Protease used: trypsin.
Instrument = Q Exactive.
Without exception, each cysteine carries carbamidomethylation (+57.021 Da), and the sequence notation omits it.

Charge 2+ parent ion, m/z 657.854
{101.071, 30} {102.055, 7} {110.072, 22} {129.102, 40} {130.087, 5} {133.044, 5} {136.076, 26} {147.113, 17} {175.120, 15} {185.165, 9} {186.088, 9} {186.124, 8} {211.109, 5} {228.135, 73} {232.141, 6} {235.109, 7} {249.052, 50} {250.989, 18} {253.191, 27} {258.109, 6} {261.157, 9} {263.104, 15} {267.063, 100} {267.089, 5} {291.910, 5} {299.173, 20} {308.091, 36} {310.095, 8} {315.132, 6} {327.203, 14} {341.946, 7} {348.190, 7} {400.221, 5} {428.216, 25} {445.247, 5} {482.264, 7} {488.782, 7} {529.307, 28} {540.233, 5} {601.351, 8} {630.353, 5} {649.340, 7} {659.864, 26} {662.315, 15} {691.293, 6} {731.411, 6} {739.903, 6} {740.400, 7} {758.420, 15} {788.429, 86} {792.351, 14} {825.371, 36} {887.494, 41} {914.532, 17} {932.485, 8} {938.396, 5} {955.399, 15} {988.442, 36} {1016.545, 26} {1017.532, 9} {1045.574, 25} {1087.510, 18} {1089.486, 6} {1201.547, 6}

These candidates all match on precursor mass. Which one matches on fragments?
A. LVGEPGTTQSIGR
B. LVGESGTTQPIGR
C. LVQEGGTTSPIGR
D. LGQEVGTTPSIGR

Answer: D
b and y ions matched to peaks: 2 for A, 2 for B, 6 for C and 10 for D.

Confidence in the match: firm
Annotated peaks: y1 = 175.12 | y2 = 232.14 | y5 = 529.31 | y6 = 630.35 | y7 = 731.41 | y8 = 788.43 | y9 = 887.49 | y10 = 1016.55 | b3 = 299.17 | b4 = 428.22 | a4 = 400.22 | precursor-NH3^2 = 649.34 | internal GQE = 315.13 | Q immonium = 101.07 | E immonium = 102.06